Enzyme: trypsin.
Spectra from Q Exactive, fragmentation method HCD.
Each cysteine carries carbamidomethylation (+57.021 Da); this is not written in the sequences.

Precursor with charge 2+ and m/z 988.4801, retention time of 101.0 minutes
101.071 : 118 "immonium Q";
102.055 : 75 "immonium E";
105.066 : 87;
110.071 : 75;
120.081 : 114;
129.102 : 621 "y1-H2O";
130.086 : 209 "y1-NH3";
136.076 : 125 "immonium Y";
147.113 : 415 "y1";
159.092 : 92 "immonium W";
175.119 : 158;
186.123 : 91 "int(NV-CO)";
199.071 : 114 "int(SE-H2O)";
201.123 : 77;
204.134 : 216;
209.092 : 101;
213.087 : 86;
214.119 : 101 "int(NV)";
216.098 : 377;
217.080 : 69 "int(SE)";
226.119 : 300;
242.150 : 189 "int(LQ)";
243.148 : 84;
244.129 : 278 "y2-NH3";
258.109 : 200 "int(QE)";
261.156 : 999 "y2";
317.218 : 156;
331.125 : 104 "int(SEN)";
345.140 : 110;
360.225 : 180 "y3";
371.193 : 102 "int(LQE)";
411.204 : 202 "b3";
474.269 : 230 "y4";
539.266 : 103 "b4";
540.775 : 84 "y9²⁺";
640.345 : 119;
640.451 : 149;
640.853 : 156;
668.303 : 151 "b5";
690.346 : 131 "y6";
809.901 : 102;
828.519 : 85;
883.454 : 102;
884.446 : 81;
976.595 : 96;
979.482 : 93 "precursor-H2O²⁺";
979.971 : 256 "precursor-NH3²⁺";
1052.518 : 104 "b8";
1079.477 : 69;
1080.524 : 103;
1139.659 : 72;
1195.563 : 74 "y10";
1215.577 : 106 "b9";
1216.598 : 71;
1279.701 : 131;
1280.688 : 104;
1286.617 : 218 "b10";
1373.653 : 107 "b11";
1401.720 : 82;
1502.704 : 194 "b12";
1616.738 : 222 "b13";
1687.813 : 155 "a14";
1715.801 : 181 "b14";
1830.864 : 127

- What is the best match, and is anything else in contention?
  (pyro)-QWLQEIDRYASENVNK (99%)